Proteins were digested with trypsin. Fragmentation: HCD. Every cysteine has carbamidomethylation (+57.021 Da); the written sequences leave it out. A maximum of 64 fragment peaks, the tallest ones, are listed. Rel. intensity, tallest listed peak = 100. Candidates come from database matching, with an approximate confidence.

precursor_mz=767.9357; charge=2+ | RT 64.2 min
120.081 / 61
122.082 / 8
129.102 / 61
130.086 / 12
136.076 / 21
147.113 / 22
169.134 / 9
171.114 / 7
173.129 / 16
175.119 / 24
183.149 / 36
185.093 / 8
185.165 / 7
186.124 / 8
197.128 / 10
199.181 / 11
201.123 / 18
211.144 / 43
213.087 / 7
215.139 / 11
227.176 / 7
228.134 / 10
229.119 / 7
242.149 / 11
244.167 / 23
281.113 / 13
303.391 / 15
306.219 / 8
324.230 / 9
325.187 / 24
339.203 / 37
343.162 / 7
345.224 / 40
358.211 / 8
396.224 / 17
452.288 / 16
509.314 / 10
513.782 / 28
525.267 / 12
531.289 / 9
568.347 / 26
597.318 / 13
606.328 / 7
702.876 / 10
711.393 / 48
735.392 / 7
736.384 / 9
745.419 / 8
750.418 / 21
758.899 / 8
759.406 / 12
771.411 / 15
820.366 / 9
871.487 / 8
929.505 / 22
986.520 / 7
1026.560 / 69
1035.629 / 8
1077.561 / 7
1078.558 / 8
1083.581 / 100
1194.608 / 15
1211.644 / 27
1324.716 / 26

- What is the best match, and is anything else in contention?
  #1 IPLQGPPSTIADGLR (99%)

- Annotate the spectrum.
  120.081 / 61 [unknown]
122.082 / 8 [unknown]
129.102 / 61 [unknown]
130.086 / 12 [unknown]
136.076 / 21 [unknown]
147.113 / 22 [unknown]
169.134 / 9 [unknown]
171.114 / 7 [int(GL)]
173.129 / 16 [unknown]
175.119 / 24 [y1+]
183.149 / 36 [a2+]
185.093 / 8 [int(PS)]
185.165 / 7 [unknown]
186.124 / 8 [unknown]
197.128 / 10 [int(TI-H2O)]
199.181 / 11 [unknown]
201.123 / 18 [unknown]
211.144 / 43 [b2+]
213.087 / 7 [unknown]
215.139 / 11 [int(TI)]
227.176 / 7 [unknown]
228.134 / 10 [unknown]
229.119 / 7 [unknown]
242.149 / 11 [int(LQ)]
244.167 / 23 [unknown]
281.113 / 13 [unknown]
303.391 / 15 [unknown]
306.219 / 8 [b3-H2O+]
324.230 / 9 [b3+]
325.187 / 24 [unknown]
339.203 / 37 [int(PLQ)]
343.162 / 7 [unknown]
345.224 / 40 [y3+]
358.211 / 8 [unknown]
396.224 / 17 [int(PLQG)]
452.288 / 16 [b4+]
509.314 / 10 [b5+]
513.782 / 28 [y10++]
525.267 / 12 [unknown]
531.289 / 9 [y5+]
568.347 / 26 [unknown]
597.318 / 13 [y12-H2O++]
606.328 / 7 [y12++]
702.876 / 10 [y14-NH3++]
711.393 / 48 [y14++]
735.392 / 7 [unknown]
736.384 / 9 [unknown]
745.419 / 8 [y7+]
750.418 / 21 [unknown]
758.899 / 8 [unknown]
759.406 / 12 [unknown]
771.411 / 15 [unknown]
820.366 / 9 [unknown]
871.487 / 8 [unknown]
929.505 / 22 [y9+]
986.520 / 7 [unknown]
1026.560 / 69 [y10+]
1035.629 / 8 [unknown]
1077.561 / 7 [unknown]
1078.558 / 8 [unknown]
1083.581 / 100 [y11+]
1194.608 / 15 [y12-NH3+]
1211.644 / 27 [y12+]
1324.716 / 26 [y13+]

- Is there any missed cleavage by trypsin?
  Count: 0.